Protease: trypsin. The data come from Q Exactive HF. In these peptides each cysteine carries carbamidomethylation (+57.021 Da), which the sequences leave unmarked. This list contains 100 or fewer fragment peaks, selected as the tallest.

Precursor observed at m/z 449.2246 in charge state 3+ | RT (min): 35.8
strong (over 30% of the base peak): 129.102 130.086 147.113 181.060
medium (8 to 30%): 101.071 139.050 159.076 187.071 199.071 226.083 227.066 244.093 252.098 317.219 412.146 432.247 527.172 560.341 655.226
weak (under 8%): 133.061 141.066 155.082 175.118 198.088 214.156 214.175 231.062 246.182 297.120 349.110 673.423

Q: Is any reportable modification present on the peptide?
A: No reportable modification.

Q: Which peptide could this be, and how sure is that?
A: QDADDQLKDAVK, 99%

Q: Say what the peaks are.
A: y1 at 147.113 | y2 at 246.182 | y3 at 317.219 | y4 at 432.247 | y5 at 560.341 | y6 at 673.423 | b2 at 244.093 | y1-H2O at 129.102 | y1-NH3 at 130.086 | b2-H2O at 226.083 | b2-NH3 at 227.066 | b3-H2O at 297.120 | b4-H2O at 412.146 | b5-H2O at 527.172 | b6-H2O at 655.226 | a1 at 101.071 | internal DA-CO at 159.076 | internal DA at 187.071 | internal DD at 231.062

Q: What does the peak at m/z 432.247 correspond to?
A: The peak at m/z 432.247 is the ion y4, which here means the last 4 residues (DAVK), charge 1+.

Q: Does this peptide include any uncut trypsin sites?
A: The number of missed sites is 1: after K8.

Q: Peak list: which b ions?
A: b2.

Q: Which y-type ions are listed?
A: y1, y2, y3, y4, y5 and y6.